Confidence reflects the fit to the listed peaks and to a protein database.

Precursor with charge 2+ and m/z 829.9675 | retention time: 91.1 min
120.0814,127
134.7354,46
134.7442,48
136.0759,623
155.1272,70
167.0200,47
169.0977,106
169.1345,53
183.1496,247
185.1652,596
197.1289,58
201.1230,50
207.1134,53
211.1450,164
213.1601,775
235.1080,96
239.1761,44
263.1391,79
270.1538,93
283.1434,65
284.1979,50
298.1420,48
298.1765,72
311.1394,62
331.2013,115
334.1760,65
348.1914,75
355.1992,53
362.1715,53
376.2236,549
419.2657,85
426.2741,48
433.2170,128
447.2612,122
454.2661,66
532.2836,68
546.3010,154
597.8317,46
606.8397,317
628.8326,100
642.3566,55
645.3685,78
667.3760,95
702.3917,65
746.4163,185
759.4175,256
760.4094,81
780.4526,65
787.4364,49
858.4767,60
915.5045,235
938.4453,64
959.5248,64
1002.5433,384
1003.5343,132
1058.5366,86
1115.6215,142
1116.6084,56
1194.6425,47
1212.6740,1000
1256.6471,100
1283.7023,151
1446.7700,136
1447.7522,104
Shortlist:
1. LVYAPLSGVGGVLYDK(+8.01) - 99%
PTMs: a heavy SILAC label on K16
Elemental formula: C72[13C]6H123N15[15N]2O22
Calculated monoisotopic mass: 1657.9171 Da
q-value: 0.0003
Source protein: Ribosome biogenesis protein BMS1 homolog (BMS1, Q14692)
Peak identities: 155.1272 is y1 +K(+8.01), 270.1538 is y2 +D, 433.2170 is y3 +Y, 546.3010 is y4 +L, 645.3685 is y5 +V, 702.3917 is y6 +G, 759.4175 is y7 +G, 858.4767 is y8 +V, 915.5045 is y9 +G, 1002.5433 is y10 +S, 1115.6215 is y11 +L, 1212.6740 is y12 +P, 606.8397 is y12++, 1283.7023 is y13 +A, 642.3566 is y13++, 1446.7700 is y14 +Y, 213.1601 is b2 +LV, 376.2236 is b3 +Y, 447.2612 is b4 +A, 597.8317 is y12-H2O++, 185.1652 is a2, 419.2657 is a4, 169.0977 is internal-AP, 183.1496 is internal-PL-CO, 201.1230 is internal-LS, 207.1134 is internal-YA-CO, 211.1450 is internal-PL, 235.1080 is internal-YA, 263.1391 is internal-VY, 298.1765 is internal-PLS, 334.1760 is internal-VYA, 355.1992 is internal-PLSG, 454.2661 is internal-PLSGV, 136.0759 is imm(Y)

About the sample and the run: Sampled organism(s): Homo sapiens. Conditions of this sample: strain: SNU-1; material: cells; health: stomach cancer; fraction: fraction 7. Protein cleavage by trypsin. Recorded with HCD fragmentation (instrument: Q Exactive).